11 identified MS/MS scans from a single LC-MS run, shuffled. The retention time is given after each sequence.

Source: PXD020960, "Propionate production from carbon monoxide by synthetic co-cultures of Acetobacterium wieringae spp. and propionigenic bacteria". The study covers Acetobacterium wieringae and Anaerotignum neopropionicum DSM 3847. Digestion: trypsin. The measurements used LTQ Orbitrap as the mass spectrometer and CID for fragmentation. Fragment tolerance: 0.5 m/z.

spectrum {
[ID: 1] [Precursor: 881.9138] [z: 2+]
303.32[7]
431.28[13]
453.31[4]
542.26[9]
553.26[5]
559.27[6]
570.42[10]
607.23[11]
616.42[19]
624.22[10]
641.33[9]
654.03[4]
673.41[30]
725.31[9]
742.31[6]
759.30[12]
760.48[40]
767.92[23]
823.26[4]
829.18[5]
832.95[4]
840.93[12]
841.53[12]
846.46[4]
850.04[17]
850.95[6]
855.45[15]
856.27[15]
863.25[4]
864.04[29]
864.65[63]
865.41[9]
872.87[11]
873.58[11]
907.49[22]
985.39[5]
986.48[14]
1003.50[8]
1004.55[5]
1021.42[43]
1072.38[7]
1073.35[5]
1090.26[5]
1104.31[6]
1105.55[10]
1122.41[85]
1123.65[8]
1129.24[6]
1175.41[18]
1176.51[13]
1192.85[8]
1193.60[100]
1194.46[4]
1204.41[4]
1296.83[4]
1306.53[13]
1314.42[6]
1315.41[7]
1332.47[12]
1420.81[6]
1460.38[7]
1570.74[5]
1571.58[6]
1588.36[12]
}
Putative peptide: VENNLATNM(ox)SGGQQQR
Reliability: confident
Next best: nothing close
Fragment assignments: 303.32 (y2); 431.28 (y3); 559.27 (y4); 616.42 (y5); 673.41 (y6); 760.48 (y7); 907.49 (y8); 1021.42 (y9); 1122.41 (y10); 1193.60 (y11); 1306.53 (y12); 654.03 (y12(2+)); 1420.81 (y13); 767.92 (y14(2+)); 570.42 (b5); 641.33 (b6); 856.27 (b8); 1003.50 (b9); 1204.41 (b12); 1332.47 (b13); 1105.55 (y10-NH3); 1175.41 (y11-H2O); 553.26 (b5-NH3); 624.22 (b6-NH3); 725.31 (b7-NH3); 985.39 (b9-H2O); 986.48 (b9-NH3); 1072.38 (b10-H2O); 1314.42 (b13-H2O); 1570.74 (b15-H2O); 1571.58 (b15-NH3); 542.26 (a5 or y4-NH3); 872.87 (precursor-H2O(2+)); 1176.51 (y11-H2O+i); 1194.46 (y11+i)
Eluted at 12.8 min

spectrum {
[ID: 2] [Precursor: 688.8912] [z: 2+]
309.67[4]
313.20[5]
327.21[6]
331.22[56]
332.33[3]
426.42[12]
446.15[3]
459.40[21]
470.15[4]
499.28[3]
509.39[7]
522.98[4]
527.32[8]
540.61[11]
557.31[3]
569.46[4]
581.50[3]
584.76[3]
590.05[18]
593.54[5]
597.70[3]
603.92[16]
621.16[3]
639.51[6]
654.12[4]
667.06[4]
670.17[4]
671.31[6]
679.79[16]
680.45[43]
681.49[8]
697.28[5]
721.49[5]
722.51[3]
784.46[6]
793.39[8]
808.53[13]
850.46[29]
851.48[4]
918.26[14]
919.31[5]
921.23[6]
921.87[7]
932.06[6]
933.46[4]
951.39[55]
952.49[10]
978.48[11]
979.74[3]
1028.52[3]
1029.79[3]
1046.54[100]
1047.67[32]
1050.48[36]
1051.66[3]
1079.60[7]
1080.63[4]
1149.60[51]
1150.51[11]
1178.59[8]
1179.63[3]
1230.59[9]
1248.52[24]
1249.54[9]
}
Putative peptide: KVVVTGISFDPSK
Reliability: confident
Next best: nothing close
Fragment assignments: 331.22 (y3); 446.15 (y4); 793.39 (y7); 850.46 (y8); 951.39 (y9); 1050.48 (y10); 1149.60 (y11); 1248.52 (y12); 327.21 (b3); 426.42 (b4); 527.32 (b5); 784.46 (b8); 1046.54 (b10); 1230.59 (b12); 313.20 (y3-H2O); 933.46 (y9-H2O); 509.39 (b5-H2O); 1028.52 (b10-H2O); 499.28 (a5); 679.79 (precursor-H2O(2+)); 851.48 (y8+i); 952.49 (y9+i); 1047.67 (b10+i); 1051.66 (y10+i); 1150.51 (y11+i); 1249.54 (y12+i)
Eluted at 29.4 min

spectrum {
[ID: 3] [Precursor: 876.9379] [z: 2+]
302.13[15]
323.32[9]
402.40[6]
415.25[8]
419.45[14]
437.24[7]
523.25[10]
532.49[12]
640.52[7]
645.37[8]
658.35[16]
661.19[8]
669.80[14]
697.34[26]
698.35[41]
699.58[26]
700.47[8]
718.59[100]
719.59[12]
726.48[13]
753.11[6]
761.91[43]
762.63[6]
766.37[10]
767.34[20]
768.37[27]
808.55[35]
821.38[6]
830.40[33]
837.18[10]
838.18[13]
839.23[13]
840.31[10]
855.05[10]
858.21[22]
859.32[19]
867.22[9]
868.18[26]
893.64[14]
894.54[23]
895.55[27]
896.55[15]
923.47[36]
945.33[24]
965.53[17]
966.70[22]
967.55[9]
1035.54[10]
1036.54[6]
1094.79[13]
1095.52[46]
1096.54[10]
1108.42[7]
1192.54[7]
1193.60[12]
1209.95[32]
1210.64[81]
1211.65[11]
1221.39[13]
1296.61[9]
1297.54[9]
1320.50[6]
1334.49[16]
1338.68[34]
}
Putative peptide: TEALKDGDDYIINGTK
Reliability: confident
Next best: nothing close
Fragment assignments: 645.37 (y6); 808.55 (y7); 923.47 (y8); 1095.52 (y10); 1210.64 (y11); 1338.68 (y12); 669.80 (y12(2+)); 726.48 (y13(2+)); 761.91 (y14(2+)); 302.13 (b3); 415.25 (b4); 658.35 (b6); 830.40 (b8); 945.33 (b9); 1108.42 (b10); 1192.54 (y11-H2O); 1320.50 (y12-H2O); 640.52 (b6-H2O); 697.34 (b7-H2O); 698.35 (b7-NH3); 1193.60 (a11 or y11-NH3); 868.18 (precursor-H2O(2+)); 1096.54 (y10+i); 1211.65 (y11+i)
Eluted at 24.7 min

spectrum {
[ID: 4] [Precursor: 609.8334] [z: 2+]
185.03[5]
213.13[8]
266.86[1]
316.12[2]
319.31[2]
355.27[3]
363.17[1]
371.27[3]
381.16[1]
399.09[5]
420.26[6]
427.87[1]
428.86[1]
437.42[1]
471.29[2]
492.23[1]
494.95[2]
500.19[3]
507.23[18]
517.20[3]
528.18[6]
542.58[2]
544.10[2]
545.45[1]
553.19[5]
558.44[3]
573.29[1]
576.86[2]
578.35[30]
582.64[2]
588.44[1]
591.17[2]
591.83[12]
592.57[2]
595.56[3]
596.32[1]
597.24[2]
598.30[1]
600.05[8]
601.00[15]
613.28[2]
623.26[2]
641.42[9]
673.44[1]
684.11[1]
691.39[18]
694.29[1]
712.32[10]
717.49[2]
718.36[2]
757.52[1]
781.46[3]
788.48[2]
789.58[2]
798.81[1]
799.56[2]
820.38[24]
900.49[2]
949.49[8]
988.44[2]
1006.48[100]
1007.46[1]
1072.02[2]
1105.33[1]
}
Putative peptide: LVGEEIASTTAK
Reliability: confident
Next best: nothing close
Fragment assignments: 319.31 (y3); 420.26 (y4); 507.23 (y5); 578.35 (y6); 691.39 (y7); 820.38 (y8); 949.49 (y9); 1006.48 (y10); 553.19 (y11(2+)); 213.13 (b2); 399.09 (b4); 528.18 (b5); 641.42 (b6); 712.32 (b7); 799.56 (b8); 900.49 (b9); 623.26 (b6-H2O); 781.46 (b8-H2O); 185.03 (a2); 371.27 (a4); 500.19 (a5); 601.00 (precursor-H2O(2+)); 1007.46 (y10+i)
Eluted at 21.2 min

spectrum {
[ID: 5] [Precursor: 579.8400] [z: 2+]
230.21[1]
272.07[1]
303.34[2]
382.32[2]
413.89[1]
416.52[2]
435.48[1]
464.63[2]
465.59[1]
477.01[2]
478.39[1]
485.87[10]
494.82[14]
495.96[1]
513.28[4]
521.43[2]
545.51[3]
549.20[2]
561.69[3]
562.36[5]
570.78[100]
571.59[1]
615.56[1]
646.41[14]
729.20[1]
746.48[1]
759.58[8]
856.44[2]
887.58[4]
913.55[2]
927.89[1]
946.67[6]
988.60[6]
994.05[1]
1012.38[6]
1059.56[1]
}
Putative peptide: VATQITELGVK
Reliability: confident
Next best: nothing close
Fragment assignments: 303.34 (y3); 545.51 (y5); 646.41 (y6); 759.58 (y7); 887.58 (y8); 988.60 (y9); 494.82 (y9(2+)); 513.28 (b5); 856.44 (b8); 1012.38 (b10); 485.87 (y9-H2O(2+)); 570.78 (precursor-H2O(2+))
Eluted at 26.6 min

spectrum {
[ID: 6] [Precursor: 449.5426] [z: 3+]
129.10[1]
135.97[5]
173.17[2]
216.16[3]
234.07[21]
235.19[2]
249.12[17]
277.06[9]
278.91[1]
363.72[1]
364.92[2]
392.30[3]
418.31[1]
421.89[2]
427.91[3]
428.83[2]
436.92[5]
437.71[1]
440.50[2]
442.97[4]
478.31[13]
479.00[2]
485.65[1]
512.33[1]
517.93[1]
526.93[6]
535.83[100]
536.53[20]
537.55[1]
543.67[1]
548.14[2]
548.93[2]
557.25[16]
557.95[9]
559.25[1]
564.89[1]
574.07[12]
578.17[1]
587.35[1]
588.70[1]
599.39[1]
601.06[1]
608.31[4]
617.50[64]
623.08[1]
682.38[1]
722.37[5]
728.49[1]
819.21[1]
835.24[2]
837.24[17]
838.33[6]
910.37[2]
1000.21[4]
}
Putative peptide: LYDGEKEYDSK
Reliability: confident
Next best: nothing close
Fragment assignments: 234.07 (y2); 478.31 (y8(2+)); 535.83 (y9(2+)); 617.50 (y10(2+)); 277.06 (b2); 392.30 (b3); 835.24 (b7); 557.25 (b9(2+)); 216.16 (y2-H2O); 608.31 (y10-H2O(2+)); 249.12 (a2); 135.97 (imm Y)
Eluted at 14.8 min

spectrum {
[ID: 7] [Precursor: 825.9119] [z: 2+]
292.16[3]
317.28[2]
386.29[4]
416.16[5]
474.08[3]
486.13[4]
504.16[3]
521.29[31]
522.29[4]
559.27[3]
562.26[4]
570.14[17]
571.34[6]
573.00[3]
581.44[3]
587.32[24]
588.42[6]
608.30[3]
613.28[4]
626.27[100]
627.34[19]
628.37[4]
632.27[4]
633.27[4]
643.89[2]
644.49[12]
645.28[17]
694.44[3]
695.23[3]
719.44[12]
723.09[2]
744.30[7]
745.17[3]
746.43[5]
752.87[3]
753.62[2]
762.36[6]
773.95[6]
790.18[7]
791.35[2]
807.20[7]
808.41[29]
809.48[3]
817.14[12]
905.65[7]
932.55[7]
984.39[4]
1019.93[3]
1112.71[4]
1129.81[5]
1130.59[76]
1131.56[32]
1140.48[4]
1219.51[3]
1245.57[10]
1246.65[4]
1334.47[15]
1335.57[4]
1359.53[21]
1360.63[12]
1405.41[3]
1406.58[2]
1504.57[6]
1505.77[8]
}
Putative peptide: YKNDPQWSSLDAVK
Reliability: confident
Next best: nothing close
Fragment assignments: 317.28 (y3); 632.27 (y6); 719.44 (y7); 905.65 (y8); 1130.59 (y10); 1245.57 (y11); 1359.53 (y12); 292.16 (b2); 521.29 (b4); 746.43 (b6); 932.55 (b7); 1219.51 (b10); 1334.47 (b11); 1504.57 (b13); 1112.71 (y10-H2O); 504.16 (b4-NH3); 817.14 (precursor-H2O(2+)); 522.29 (b4+i); 1131.56 (y10+i); 1246.65 (y11+i); 1335.57 (b11+i); 1360.63 (y12+i)
Eluted at 27.5 min

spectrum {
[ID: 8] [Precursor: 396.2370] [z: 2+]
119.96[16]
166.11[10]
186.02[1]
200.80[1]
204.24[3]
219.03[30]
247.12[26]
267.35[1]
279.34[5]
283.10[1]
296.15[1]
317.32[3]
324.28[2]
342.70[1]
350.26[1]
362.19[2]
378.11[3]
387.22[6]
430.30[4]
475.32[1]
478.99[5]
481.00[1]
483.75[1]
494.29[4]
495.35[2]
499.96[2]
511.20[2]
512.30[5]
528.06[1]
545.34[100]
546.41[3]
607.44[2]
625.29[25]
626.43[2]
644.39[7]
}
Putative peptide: FVDILGK
Reliability: confident
Next best: nothing close
Fragment assignments: 204.24 (y2); 317.32 (y3); 430.30 (y4); 545.34 (y5); 644.39 (y6); 247.12 (b2); 219.03 (a2); 387.22 (precursor-H2O(2+)); 546.41 (y5+i)
Eluted at 33.0 min

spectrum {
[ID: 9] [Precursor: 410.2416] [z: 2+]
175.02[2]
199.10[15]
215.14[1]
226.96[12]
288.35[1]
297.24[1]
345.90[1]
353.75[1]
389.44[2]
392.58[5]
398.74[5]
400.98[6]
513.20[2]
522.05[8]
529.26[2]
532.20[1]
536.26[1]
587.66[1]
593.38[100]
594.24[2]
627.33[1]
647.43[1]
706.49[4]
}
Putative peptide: LIGM(ox)TIR
Reliability: confident
Next best: nothing close
Fragment assignments: 389.44 (y3); 593.38 (y5); 706.49 (y6); 226.96 (b2); 199.10 (a2); 594.24 (y5+i)
Eluted at 19.5 min

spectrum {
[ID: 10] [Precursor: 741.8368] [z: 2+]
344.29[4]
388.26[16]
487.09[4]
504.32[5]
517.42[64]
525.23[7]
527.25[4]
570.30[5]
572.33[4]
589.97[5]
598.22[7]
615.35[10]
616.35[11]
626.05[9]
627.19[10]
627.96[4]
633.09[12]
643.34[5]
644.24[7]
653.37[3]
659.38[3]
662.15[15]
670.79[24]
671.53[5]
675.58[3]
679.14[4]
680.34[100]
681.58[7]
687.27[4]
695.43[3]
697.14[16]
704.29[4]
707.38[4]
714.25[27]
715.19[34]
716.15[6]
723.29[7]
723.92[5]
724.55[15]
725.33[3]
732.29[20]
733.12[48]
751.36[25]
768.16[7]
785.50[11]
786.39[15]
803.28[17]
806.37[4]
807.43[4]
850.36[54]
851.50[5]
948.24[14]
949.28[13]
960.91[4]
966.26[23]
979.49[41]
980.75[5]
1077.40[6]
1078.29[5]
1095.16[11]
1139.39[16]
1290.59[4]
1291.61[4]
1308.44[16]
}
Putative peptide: AASNC(cam)EVAYENVR
Reliability: confident
Next best: nothing close
Fragment assignments: 388.26 (y3); 517.42 (y4); 680.34 (y5); 751.36 (y6); 850.36 (y7); 979.49 (y8); 1139.39 (y9); 570.30 (y9(2+)); 627.19 (y10(2+)); 670.79 (y11(2+)); 344.29 (b4); 504.32 (b5); 633.09 (b6); 732.29 (b7); 803.28 (b8); 966.26 (b9); 1095.16 (b10); 1308.44 (b12); 487.09 (b5-NH3); 615.35 (b6-H2O); 714.25 (b7-H2O); 715.19 (b7-NH3); 786.39 (b8-NH3); 948.24 (b9-H2O); 1077.40 (b10-H2O); 1290.59 (b12-H2O); 704.29 (a7); 733.12 (precursor-H2O(2+)); 716.15 (b7-NH3+i); 851.50 (y7+i)
Eluted at 19.2 min

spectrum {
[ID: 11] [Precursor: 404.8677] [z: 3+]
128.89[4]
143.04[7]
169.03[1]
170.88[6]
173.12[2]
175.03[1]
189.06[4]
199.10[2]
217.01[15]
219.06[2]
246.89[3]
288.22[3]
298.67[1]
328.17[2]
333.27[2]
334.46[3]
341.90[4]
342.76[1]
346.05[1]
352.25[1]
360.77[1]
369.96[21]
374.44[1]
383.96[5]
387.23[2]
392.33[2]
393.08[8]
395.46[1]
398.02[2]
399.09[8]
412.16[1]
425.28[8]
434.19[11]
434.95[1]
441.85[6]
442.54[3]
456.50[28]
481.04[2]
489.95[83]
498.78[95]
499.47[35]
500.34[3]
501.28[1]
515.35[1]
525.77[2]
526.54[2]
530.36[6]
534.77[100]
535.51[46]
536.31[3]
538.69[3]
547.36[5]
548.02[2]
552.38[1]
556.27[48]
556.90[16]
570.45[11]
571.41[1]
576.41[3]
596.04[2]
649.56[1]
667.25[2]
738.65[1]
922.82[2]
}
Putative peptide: TDEEAHELLR
Reliability: confident
Next best: nothing close
Fragment assignments: 288.22 (y2); 530.36 (y4); 667.25 (y5); 334.46 (y5(2+)); 369.96 (y6(2+)); 434.19 (y7(2+)); 498.78 (y8(2+)); 556.27 (y9(2+)); 217.01 (b2); 425.28 (y7-H2O(2+)); 489.95 (y8-H2O(2+)); 547.36 (y9-H2O(2+)); 199.10 (b2-H2O); 189.06 (a2); 399.09 (precursor-H2O(3+))
Eluted at 19.6 min